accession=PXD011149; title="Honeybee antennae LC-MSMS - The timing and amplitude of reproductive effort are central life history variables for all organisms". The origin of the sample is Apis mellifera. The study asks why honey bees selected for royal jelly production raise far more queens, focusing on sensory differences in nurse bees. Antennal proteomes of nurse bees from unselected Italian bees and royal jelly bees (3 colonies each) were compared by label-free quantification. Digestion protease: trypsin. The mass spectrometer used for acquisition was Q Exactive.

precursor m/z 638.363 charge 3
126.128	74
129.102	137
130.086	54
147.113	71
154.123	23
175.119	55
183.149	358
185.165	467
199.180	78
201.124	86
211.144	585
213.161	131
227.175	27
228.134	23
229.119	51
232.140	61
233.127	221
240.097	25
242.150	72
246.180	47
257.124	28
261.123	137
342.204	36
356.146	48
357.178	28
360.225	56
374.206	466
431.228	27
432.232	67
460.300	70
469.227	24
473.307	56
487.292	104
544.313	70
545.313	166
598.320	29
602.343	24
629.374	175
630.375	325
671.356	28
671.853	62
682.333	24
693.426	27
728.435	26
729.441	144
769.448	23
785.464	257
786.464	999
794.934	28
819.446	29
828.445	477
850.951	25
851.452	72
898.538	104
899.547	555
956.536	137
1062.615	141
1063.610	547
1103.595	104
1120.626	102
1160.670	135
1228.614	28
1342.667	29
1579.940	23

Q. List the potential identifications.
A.
- VILDIQQFKPEEINVK 99%

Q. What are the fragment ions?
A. {"828.445": "y7", "185.165": "a2", "129.102": "y1-H2O", "956.536": "y8", "213.161": "b2", "1103.595": "y9", "147.113": "y1", "671.853": "y11-NH3^2", "360.225": "y3", "473.307": "y4", "130.086": "y1-NH3", "246.180": "y2", "671.356": "y11-H2O^2", "850.951": "y14^2", "602.343": "y5"}